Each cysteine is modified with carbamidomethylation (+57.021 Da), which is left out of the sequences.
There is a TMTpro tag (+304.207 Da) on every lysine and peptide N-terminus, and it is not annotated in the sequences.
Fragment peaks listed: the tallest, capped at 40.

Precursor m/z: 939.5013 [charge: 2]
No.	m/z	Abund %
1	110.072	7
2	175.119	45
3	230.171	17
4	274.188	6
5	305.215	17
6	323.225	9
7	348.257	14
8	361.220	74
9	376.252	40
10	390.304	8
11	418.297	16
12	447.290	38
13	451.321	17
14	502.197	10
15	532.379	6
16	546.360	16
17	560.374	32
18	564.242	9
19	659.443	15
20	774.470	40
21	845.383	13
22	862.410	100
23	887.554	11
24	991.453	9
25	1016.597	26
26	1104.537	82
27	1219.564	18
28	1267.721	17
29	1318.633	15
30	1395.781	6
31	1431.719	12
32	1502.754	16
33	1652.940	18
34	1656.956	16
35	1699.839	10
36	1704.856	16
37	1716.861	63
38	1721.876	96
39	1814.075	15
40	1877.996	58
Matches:
1. AALVDLEPGTMDSVR, probability 0.99
Modifications: only the fixed ones
Chemical formula: C74[13C]7H137N19[15N]2O27S
Calculated mass: 1876.9889 Da
Precursor error: -0.5 ppm
Species: Homo sapiens
Order not fixed by the main ion series: P8-D12
Interpreted peaks: 175.119: y1, 274.188: y2, 305.215: cleaved tag, 348.257: a1, 361.220: y3, 376.252: b1, 447.290: b2, 502.197: int(PGTMD), 532.379: a3, 560.374: b3, 659.443: b4, 774.470: b5, 845.383: y8-NH3, 862.410: y8, 887.554: b6, 991.453: y9, 1016.597: b7, 1104.537: y10, 1219.564: y11, 1318.633: y12, 1431.719: y13, 1502.754: y14, 1877.996: parent

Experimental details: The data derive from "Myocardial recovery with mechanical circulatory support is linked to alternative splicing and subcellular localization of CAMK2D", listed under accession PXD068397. The sample was prepared from Homo sapiens. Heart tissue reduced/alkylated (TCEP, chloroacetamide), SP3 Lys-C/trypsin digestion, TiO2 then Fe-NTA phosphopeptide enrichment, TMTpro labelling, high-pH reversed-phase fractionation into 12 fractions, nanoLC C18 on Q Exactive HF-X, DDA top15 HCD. Proteins were cut into peptides with trypsin. Instrument | Q Exactive HF-X. The peak lists were processed by MaxQuant, which moves fragments of known charge to their 1+ m/z.